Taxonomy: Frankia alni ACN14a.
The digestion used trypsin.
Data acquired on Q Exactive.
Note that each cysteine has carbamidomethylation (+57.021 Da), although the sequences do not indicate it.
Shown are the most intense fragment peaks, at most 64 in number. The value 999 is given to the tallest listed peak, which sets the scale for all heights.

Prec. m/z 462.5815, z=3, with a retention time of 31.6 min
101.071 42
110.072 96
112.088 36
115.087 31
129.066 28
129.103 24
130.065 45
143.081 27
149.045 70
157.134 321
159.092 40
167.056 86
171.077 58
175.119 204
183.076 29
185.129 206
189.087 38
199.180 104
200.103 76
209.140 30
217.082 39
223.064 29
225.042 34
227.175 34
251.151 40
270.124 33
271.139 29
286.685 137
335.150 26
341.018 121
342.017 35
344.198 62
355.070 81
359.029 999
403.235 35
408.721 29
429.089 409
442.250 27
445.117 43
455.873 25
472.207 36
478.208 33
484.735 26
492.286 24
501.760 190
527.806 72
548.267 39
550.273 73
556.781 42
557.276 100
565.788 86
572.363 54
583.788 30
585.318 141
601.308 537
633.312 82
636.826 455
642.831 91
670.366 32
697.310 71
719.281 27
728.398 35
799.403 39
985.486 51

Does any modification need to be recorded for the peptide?
The answer is no.

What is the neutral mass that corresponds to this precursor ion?
The expression (m/z − 1.00728) × 3 evaluates to 1384.723 Da.

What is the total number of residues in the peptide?
The peptide is 11 residues long.

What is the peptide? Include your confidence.
LAAQWEDIQRR (prob. 0.99)

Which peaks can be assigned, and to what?
ion	m/z
imm(Q)	101.071
imm(R-NH3)	112.088
internal AA-CO	115.087
internal AA	143.081
a2	157.134
imm(W)	159.092
y1	175.119
b2	185.129
internal AQ	200.103
internal AAQ	271.139
y4²⁺	286.685
y5²⁺	344.198
y6²⁺	408.721
y3-NH3	442.250
y7²⁺	501.760
y8-H2O²⁺	556.781
y8-NH3²⁺	557.276
y8²⁺	565.788
y4	572.363
y9²⁺	601.308
y10²⁺	636.826
y5-NH3	670.366
y6-NH3	799.403
y7-NH3	985.486

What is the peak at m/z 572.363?
The ion y4 gives the peak at m/z 572.363; it corresponds to the last 4 residues (IQRR), charge 1+.

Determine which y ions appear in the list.
y1, y4, y5, y6, y7, y8, y9 and y10.

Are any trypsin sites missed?
The enzyme failed to cut after R10, giving a count of 1.